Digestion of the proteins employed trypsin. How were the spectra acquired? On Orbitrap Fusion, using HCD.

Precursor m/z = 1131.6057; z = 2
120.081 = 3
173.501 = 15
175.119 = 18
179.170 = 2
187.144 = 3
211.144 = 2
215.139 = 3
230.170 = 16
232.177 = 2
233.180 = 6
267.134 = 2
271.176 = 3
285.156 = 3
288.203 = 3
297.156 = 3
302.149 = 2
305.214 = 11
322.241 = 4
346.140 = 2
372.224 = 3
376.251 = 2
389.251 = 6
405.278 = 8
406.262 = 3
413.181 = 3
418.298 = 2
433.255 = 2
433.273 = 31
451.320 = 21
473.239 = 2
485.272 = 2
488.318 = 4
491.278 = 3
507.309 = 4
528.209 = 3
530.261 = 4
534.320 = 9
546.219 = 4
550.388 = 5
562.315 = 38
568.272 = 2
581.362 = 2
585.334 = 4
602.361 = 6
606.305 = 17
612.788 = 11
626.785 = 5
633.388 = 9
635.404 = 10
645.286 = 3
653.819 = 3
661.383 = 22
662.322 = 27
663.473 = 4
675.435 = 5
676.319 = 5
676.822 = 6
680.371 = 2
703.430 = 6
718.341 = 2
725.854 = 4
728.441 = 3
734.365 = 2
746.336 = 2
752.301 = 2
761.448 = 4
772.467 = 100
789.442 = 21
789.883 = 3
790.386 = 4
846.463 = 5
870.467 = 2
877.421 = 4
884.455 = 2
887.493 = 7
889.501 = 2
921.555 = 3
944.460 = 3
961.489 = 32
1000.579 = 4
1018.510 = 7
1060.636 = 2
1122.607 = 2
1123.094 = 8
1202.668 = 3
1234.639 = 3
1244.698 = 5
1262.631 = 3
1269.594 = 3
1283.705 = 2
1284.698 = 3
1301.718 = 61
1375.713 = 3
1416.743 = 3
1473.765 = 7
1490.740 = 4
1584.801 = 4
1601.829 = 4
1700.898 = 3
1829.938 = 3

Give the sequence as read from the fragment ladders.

Taking the precursor at m/z 1131.6057 with its charge of 2+, we get a neutral mass of 2261.197 Da.

Reading the y ions from the C-terminus, with water plus a proton (19.018) as the start:
y1 175.119: +156.101 = R
y2 288.203: +113.084 = L/I
y3 389.251: +101.048 = T
y4 488.318: +99.067 = V
y5 602.361: +114.043 = N
y7 772.467: +170.106 = a gap (could be A + V, or G + L/I, in either order)
y8 887.493: +115.026 = D
y9 1000.579: +113.086 = L/I
y11 1244.698: +244.119 = a gap (could be F + P, or L/I + M, in either order)
y12 1301.718: +57.020 = G
y13 1416.743: +115.025 = D
y14 1473.765: +57.022 = G
y15 1601.829: +128.064 = Q
y16 1700.898: +99.069 = V
y17 1829.938: +129.040 = E
How far from the last y ion to MH+? 432.27 = Q with the terminal +304.21

The b ions, taken from the N-terminus, build up from a proton (1.007):
b1 433.273: +432.266 = Q with the terminal +304.21
b2 562.315: +129.042 = E
b3 661.383: +99.068 = V
b4 789.442: +128.059 = Q
b5 846.463: +57.021 = G
b6 961.489: +115.026 = D
b7 1018.510: +57.021 = G
b9 1262.631: +244.121 = a gap (could be F + P, or L/I + M, in either order)
b10 1375.713: +113.082 = L/I
b11 1490.740: +115.027 = D

Partial sequence: [TMTpro]-QEVQGDG[244.121]LD[170.106]NVTLR. Leu and Ile weigh the same, so both are written L.

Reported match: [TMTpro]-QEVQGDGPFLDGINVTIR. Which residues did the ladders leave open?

244.121 = PF (calculated 244.121)
170.106 = GI (calculated 170.106)
Whole peptide: calculated 2261.198 Da, measured 2261.197.

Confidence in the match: high, 99%
Peaks accounted for: y1 at 175.119 | y2 at 288.203 | y3 at 389.251 | y4 at 488.318 | y5 at 602.361 | y7 at 772.467 | y8 at 887.493 | y9 at 1000.579 | y11 at 1244.698 | y12 at 1301.718 | y13 at 1416.743 | y14 at 1473.765 | y15 at 1601.829 | y16 at 1700.898 | y17 at 1829.938 | b1 at 433.273 | b2 at 562.315 | b3 at 661.383 | b4 at 789.442 | b5 at 846.463 | b6 at 961.489 | b7 at 1018.510 | b9 at 1262.631 | b10 at 1375.713 | b11 at 1490.740 | y2-NH3 at 271.176 | y3-NH3 at 372.224 | y5-NH3 at 585.334 | y8-NH3 at 870.467 | y12-H2O at 1283.705 | y12-NH3 at 1284.698 | y15-NH3 at 1584.801 | b6-NH3 at 944.460 | a1 at 405.278 | a2 at 534.320 | a3 at 633.388 | a4 at 761.448 | a9 at 1234.639 | prec-H2O^2 at 1122.607 | prec-NH3^2 at 1123.094 | TI-CO internal at 187.144 | TI internal at 215.139 | VQG internal at 285.156 | GPF internal at 302.149 | PFLD internal at 473.239 | PFLDG internal at 530.261 | immonium F at 120.081 | tag ion at 305.214